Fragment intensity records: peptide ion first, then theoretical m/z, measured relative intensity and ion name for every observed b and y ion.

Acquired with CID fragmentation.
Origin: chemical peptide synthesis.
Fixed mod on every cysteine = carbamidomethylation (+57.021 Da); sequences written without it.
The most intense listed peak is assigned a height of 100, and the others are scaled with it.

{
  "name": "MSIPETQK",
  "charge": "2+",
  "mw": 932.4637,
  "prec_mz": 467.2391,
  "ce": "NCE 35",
  "mz": [147.113, 219.080, 275.171, 301.661, 332.164, 358.203, 376.219, 401.719, 429.217, 505.262, 558.259, 602.314, 715.398, 787.365, 802.430],
  "intensity": [4, 8, 3, 3, 15, 11, 3, 5, 11, 5, 5, 100, 18, 3, 14],
  "ann": ["y1+", "b2+", "y2+", "y5++", "b3+", "y6++", "y3+", "y7++", "b4+", "y4+", "b5+", "y5+", "y6+", "b7+", "y7+"]
}

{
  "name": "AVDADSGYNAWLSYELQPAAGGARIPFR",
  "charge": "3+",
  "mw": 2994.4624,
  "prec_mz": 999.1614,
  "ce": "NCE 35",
  "mz": [357.177, 408.746, 419.240, 437.256, 472.204, 472.775, 556.820, 559.236, 616.257, 620.849, 677.391, 688.425, 741.912, 779.321, 823.444, 866.960, 873.505, 893.364, 923.502, 944.542, 964.401, 1016.542, 1052.060, 1109.082, 1112.632, 1150.480, 1190.614, 1219.124, 1232.580, 1240.691, 1262.640, 1263.564, 1320.154, 1350.596, 1355.672, 1413.186, 1513.659, 1642.702, 1883.845],
  "intensity": [3, 4, 3, 7, 7, 3, 60, 8, 3, 12, 9, 2, 8, 9, 15, 48, 2, 2, 53, 3, 14, 61, 27, 75, 2, 7, 50, 78, 2, 3, 100, 58, 81, 2, 30, 78, 1, 1, 4],
  "ann": ["b4+", "y7++", "y3+", "y8++", "b5+", "y9++", "y11++", "b6+", "b7+", "y12++", "y13++", "y5+", "y14++", "b8+", "y15++", "y16++", "y8+", "b9+", "y17++", "y9+", "b10+", "y18++", "y19++", "y20++", "y11+", "b11+", "y21++", "y22++", "b24++", "y12+", "y23++", "b12+", "y24++", "b13+", "y25++", "y26++", "b14+", "b15+", "b17+"]
}

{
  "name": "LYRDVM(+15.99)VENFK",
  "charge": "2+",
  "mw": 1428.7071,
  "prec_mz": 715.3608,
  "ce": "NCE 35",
  "mz": [294.181, 324.179, 392.189, 408.224, 433.256, 441.723, 447.231, 499.237, 511.752, 537.267, 548.283, 568.774, 577.287, 636.335, 642.308, 647.351, 658.819, 783.371, 794.387, 882.439, 893.455, 997.466, 1022.498, 1136.541, 1283.609],
  "intensity": [31, 3, 3, 52, 17, 7, 3, 7, 21, 41, 34, 14, 14, 28, 55, 28, 17, 14, 45, 24, 48, 24, 100, 59, 45],
  "ann": ["y2+", "b5++", "y6++", "y3+", "b3+", "y7++", "b7++", "y8++", "b8++", "y4+", "b4+", "b9++", "y9++", "y5+", "b10++", "b5+", "y10++", "y6+", "b6+", "y7+", "b7+", "y8+", "b8+", "b9+", "b10+"]
}

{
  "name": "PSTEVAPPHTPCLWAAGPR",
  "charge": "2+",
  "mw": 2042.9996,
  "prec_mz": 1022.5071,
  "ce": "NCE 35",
  "mz": [329.193, 400.230, 415.182, 471.267, 514.251, 557.780, 564.785, 585.288, 633.314, 657.347, 681.840, 682.341, 730.367, 765.885, 770.431, 879.941, 916.452, 930.461, 935.451, 973.981, 1027.514, 1128.562, 1265.621, 1362.674, 1459.726, 1530.763, 1573.747, 1629.832, 1715.821],
  "intensity": [1, 2, 6, 3, 6, 4, 1, 12, 11, 5, 1, 6, 100, 15, 2, 3, 12, 7, 1, 6, 22, 20, 6, 15, 86, 12, 2, 1, 2],
  "ann": ["y3+", "y4+", "b4+", "y5+", "b5+", "b11++", "y10++", "b6+", "y11++", "y6+", "y12++", "b7+", "y13++", "y14++", "y7+", "y16++", "b9+", "y8+", "b18++", "y18++", "y9+", "y10+", "y11+", "y12+", "y13+", "y14+", "b14+", "y15+", "b16+"]
}

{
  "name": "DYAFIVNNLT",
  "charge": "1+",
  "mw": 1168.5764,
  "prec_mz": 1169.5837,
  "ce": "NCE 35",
  "mz": [497.203, 560.304, 610.287, 673.388, 709.356, 820.456, 823.398, 891.493, 937.441, 1050.526],
  "intensity": [3, 4, 6, 3, 12, 4, 4, 3, 14, 100],
  "ann": ["b4+", "y5+", "b5+", "y6+", "b6+", "y7+", "b7+", "y8+", "b8+", "b9+"]
}

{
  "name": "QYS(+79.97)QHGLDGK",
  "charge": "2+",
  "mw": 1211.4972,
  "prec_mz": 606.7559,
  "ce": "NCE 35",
  "mz": [204.134, 245.137, 292.129, 319.161, 362.626, 377.696, 391.137, 432.245, 447.679, 459.128, 461.195, 489.267, 505.192, 533.703, 542.727, 587.186, 626.326, 724.245, 754.384, 781.266, 894.351, 921.383, 1009.378, 1066.399, 1084.446],
  "intensity": [100, 3, 7, 25, 1, 7, 5, 10, 4, 8, 31, 34, 3, 15, 24, 9, 24, 4, 12, 4, 18, 15, 13, 4, 2],
  "ann": ["y2+", "y5++", "b2+", "y3+", "b5++", "y7++", "b6++", "y4+", "b7++", "b3+", "y8++", "y5+", "b8++", "b9++", "y9++", "b4+", "y6+", "b5+", "y7+", "b6+", "b7+", "y8+", "b8+", "b9+", "y9+"]
}

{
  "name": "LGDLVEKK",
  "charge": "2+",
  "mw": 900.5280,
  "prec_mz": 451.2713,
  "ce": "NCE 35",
  "mz": [147.113, 171.113, 275.208, 286.140, 308.705, 366.219, 378.219, 394.729, 399.224, 404.250, 498.292, 503.319, 616.403, 627.335, 731.430, 755.430, 788.451],
  "intensity": [19, 20, 100, 69, 11, 46, 2, 97, 23, 33, 24, 77, 56, 72, 56, 12, 69],
  "ann": ["y1+", "b2+", "y2+", "b3+", "y5++", "y6++", "b7++", "y7++", "b4+", "y3+", "b5+", "y4+", "y5+", "b6+", "y6+", "b7+", "y7+"]
}

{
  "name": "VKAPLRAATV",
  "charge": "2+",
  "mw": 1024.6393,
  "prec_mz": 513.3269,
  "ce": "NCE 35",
  "mz": [219.134, 228.171, 299.208, 396.261, 399.745, 404.264, 454.787, 463.793, 630.393, 665.446, 727.446, 736.483, 798.483, 807.520, 908.568],
  "intensity": [2, 32, 22, 7, 2, 4, 21, 22, 1, 2, 67, 1, 100, 5, 1],
  "ann": ["y2+", "b2+", "b3+", "b4+", "y8++", "b8++", "b9++", "y9++", "y6+", "b6+", "y7+", "b7+", "y8+", "b8+", "b9+"]
}

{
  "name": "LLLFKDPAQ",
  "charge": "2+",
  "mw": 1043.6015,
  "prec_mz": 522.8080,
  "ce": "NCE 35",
  "mz": [218.114, 227.175, 315.166, 340.259, 409.724, 430.193, 449.773, 466.266, 487.328, 558.288, 615.423, 705.357, 730.450, 818.441, 827.503, 898.540, 931.525],
  "intensity": [2, 52, 2, 22, 29, 4, 4, 14, 14, 16, 2, 49, 3, 100, 3, 17, 2],
  "ann": ["y2+", "b2+", "y3+", "b3+", "y7++", "y4+", "b8++", "y8++", "b4+", "y5+", "b5+", "y6+", "b6+", "y7+", "b7+", "b8+", "y8+"]
}

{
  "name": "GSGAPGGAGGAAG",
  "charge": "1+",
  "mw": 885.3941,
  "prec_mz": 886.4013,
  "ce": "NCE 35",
  "mz": [555.252, 612.274, 614.289, 669.295, 685.326, 740.332, 742.348, 811.369],
  "intensity": [5, 2, 100, 3, 5, 23, 9, 31],
  "ann": ["b8+", "b9+", "y9+", "b10+", "y10+", "b11+", "y11+", "b12+"]
}

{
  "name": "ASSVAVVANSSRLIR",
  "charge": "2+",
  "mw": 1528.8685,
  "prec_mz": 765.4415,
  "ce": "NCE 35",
  "mz": [288.203, 345.177, 401.287, 416.214, 423.251, 458.770, 508.304, 515.282, 557.388, 565.302, 593.357, 614.351, 642.891, 644.420, 678.386, 685.388, 686.407, 729.923, 731.452, 799.431, 845.495, 886.463, 916.532, 973.495, 1015.601, 1114.669, 1129.596, 1185.706, 1242.680, 1355.764],
  "intensity": [5, 6, 16, 11, 3, 6, 9, 14, 12, 2, 17, 8, 20, 11, 2, 6, 22, 8, 8, 5, 12, 3, 28, 11, 30, 12, 23, 14, 22, 100],
  "ann": ["y2+", "b4+", "y3+", "b5+", "y7++", "y8++", "y9++", "b6+", "y4+", "b12++", "y11++", "b7+", "y12++", "y5+", "b14++", "b8+", "y13++", "y14++", "y6+", "b9+", "y7+", "b10+", "y8+", "b11+", "y9+", "y10+", "b12+", "y11+", "b13+", "b14+"]
}

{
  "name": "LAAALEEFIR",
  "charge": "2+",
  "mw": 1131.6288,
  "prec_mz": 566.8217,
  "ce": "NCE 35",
  "mz": [175.119, 185.128, 256.166, 288.203, 327.203, 347.182, 403.724, 435.271, 439.243, 440.287, 474.761, 510.280, 693.357, 698.372, 806.441, 845.440, 877.478, 948.515, 958.524, 1019.552],
  "intensity": [5, 18, 18, 18, 28, 3, 18, 36, 11, 40, 41, 34, 100, 15, 63, 14, 30, 57, 24, 7],
  "ann": ["y1+", "b2+", "b3+", "y2+", "b4+", "y5++", "y6++", "y3+", "y7++", "b5+", "y8++", "y9++", "y5+", "b7+", "y6+", "b8+", "y7+", "y8+", "b9+", "y9+"]
}

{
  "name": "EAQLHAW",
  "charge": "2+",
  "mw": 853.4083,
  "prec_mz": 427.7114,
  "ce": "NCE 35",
  "mz": [201.087, 205.097, 276.134, 325.666, 327.672, 329.146, 363.190, 413.193, 442.230, 526.277, 579.289, 650.326, 654.336],
  "intensity": [5, 61, 26, 4, 34, 7, 4, 100, 3, 72, 3, 14, 10],
  "ann": ["b2+", "y1+", "y2+", "b6++", "y5++", "b3+", "y6++", "y3+", "b4+", "y4+", "b5+", "b6+", "y5+"]
}

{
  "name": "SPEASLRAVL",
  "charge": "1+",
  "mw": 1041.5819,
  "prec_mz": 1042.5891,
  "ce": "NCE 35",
  "mz": [385.172, 458.309, 472.204, 571.393, 585.288, 658.425, 729.462, 741.389, 812.426, 858.504, 911.495, 955.557],
  "intensity": [3, 4, 3, 6, 4, 5, 100, 39, 16, 25, 36, 5],
  "ann": ["b4+", "y4+", "b5+", "y5+", "b6+", "y6+", "y7+", "b7+", "b8+", "y8+", "b9+", "y9+"]
}